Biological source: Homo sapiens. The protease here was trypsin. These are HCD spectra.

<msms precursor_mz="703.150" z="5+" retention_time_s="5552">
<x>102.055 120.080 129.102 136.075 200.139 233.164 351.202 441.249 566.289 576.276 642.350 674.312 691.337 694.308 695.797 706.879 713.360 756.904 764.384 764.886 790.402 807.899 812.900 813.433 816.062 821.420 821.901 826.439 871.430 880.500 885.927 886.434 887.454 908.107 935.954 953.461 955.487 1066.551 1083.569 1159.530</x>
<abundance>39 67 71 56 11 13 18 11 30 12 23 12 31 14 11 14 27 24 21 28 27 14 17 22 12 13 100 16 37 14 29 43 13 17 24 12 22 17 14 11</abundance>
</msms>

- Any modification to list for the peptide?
  Nope.

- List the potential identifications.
  AKEFTNVYIKNFGEEVDDESLKELFSQFGK, 99%

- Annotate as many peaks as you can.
  102.055: imm. E; 120.080: imm. F; 129.102: y1-H2O; 136.075: imm. Y; 200.139: b2; 351.202: y3; 566.289: y5; 642.350: y11++; 674.312: b6-NH3; 691.337: b6; 706.879: y12++; 713.360: y6; 756.904: b13++; 764.384: y13++; 764.886: y13++ isotope; 790.402: b7; 812.900: b14-NH3++; 816.062: y21+++; 821.420: b14++; 821.901: y14++; 826.439: y7; 871.430: y15++; 885.927: b15++; 886.434: b15++ isotope; 908.107: y23+++; 935.954: y16++; 953.461: b8; 955.487: y8; 1066.551: b9; 1083.569: y9; 1159.530: y20++

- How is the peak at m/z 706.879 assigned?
  The ion y12++ accounts for m/z 706.879: the last 12 residues (ESLKELFSQFGK), charge 2+.

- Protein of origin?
  Polyadenylate-binding protein 4 (PABPC4, Q13310), residues 187 to 216.